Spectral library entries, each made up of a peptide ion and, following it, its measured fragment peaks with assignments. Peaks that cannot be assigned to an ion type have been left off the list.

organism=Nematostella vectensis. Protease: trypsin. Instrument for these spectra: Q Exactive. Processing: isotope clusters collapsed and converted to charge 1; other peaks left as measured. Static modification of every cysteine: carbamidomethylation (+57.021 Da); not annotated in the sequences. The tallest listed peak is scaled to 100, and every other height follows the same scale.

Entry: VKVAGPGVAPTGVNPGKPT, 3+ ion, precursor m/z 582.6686
x=199.108 y=15 y2-H2O, x=212.103 y=15 internal-GPG, x=217.118 y=77 y2, x=250.147 y=15 y5^2, x=283.177 y=100 internal-PGK, x=327.203 y=14 y3-H2O
x=345.213 y=12 y3, x=469.242 y=22 internal-PTGVN, x=499.287 y=78 y5, x=609.372 y=24 b7, x=613.331 y=38 y6, x=666.357 y=9 y15-NH3^2
x=680.446 y=14 a8, x=708.437 y=42 b8, x=751.410 y=16 y8-H2O, x=769.419 y=15 y8, x=779.480 y=47 b9, x=870.464 y=15 y9
x=967.521 y=72 y10, x=1034.603 y=20 b12
Certainty: very strong, 98%

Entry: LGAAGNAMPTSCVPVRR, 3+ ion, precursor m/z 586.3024
x=129.066 y=3 internal-GA, x=143.081 y=3 internal-AA, x=143.118 y=4 a2, x=169.133 y=4 internal-VP-CO, x=171.113 y=33 b2, x=172.072 y=2 internal-GN
x=175.119 y=9 y1, x=197.128 y=9 internal-VP, x=200.103 y=3 internal-GAA, x=242.150 y=18 b3, x=243.109 y=6 internal-AGN, x=285.192 y=4 a4
x=313.186 y=2 b4, x=314.145 y=2 internal-AAGN, x=467.225 y=4 b6-NH3, x=527.341 y=2 y4, x=580.299 y=2 prec-H2O^3, x=749.867 y=2 y14-NH3^2
x=813.894 y=2 y16-NH3^2, x=1054.545 y=12 y9-NH3, x=1071.572 y=64 y9, x=1202.613 y=37 y10, x=1273.650 y=40 y11, x=1370.670 y=2 y12-NH3
x=1387.691 y=26 y12, x=1427.683 y=5 y13-NH3, x=1444.712 y=100 y13, x=1515.749 y=62 y14, x=1586.786 y=26 y15, x=1643.807 y=79 y16
Certainty: very strong, 99%